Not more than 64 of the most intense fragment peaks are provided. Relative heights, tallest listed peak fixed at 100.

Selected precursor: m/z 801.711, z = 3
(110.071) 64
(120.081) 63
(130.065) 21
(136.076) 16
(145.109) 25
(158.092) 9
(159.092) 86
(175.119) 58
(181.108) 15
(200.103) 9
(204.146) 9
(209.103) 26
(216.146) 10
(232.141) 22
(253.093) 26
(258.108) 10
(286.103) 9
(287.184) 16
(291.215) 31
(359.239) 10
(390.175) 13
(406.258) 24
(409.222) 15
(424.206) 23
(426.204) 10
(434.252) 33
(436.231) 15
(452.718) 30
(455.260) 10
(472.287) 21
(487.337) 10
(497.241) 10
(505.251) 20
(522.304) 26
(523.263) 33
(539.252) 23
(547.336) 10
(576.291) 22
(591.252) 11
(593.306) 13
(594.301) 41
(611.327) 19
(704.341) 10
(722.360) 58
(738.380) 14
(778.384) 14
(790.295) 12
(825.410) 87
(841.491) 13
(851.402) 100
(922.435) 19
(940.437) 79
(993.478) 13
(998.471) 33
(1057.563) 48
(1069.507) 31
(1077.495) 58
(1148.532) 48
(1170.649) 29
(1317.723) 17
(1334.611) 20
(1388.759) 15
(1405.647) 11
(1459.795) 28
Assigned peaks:
175.119: y1 +R
359.239: y3 +AI
522.304: y4 +Y
738.380: y6 +SE
825.410: y7 +S
940.437: y8 +D
1077.495: y9 +H
539.252: y9++
1148.532: y10 +A
1334.611: y11 +W
1405.647: y12 +A
232.141: b1 +(+144.10)-S
436.231: b3 +FG
523.263: b4 +S
594.301: b5 +A
722.360: b6 +Q
851.402: b7 +E
998.471: b8 +F
1069.507: b9 +A
158.092: y1-NH3
922.435: y8-H2O
505.251: b4-H2O
576.291: b5-H2O
204.146: a1
181.108: internal-AH-CO
200.103: internal-AQ
209.103: internal-AH
253.093: internal-HD
258.108: internal-QE
110.071: H immonium
120.081: F immonium
136.076: Y immonium
159.092: W immonium
145.109: whole tag
Peptide matches:
  (+144.10)-SFGSAQEFAWAHDSSEYAIR	99%
Elemental formula: C105[13C]3H151N28[15N]O34 | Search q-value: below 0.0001 | Source protein: Coatomer subunit beta' (Copb2, O55029) | Residues: 387-406 | Species: Mus musculus

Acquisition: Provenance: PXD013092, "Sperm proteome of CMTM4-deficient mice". Derived from Mus musculus. The sample: material: sperm; itraq mix: Cmtm4 knockout and wild type. Proteins were proteolysed with trypsin. Spectrometer: Q Exactive.